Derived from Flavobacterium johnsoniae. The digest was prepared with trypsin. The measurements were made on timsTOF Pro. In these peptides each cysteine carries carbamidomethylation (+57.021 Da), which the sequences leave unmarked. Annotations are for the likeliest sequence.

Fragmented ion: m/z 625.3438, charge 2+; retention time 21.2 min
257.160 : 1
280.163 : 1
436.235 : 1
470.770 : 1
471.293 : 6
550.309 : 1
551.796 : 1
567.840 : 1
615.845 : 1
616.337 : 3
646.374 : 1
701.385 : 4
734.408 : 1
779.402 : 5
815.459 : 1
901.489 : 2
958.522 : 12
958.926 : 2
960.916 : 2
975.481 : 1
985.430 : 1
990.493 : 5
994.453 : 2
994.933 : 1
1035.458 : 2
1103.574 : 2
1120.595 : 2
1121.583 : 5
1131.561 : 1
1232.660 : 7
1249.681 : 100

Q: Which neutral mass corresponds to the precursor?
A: Result 1248.673 Da; calc: (m/z − 1.00728) × 2.

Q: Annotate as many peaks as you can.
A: 471.293 [y4] | 701.385 [y6 +TE] | 901.489 [y8 +SL] | 958.522 [y9 +G] | 1121.583 [y10 +Y] | 779.402 [b7] | 990.493 [b9 +PN] | 1103.574 [b10 +I] | 616.337 [prec-H2O^2+] | 1249.681 [prec]

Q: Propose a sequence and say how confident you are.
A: KYGSLTEPNIK, probability 0.99

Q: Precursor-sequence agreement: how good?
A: The calculated m/z comes out at 625.3430, for an error of +1.3 ppm.

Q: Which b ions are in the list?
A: b7, b9 and b10.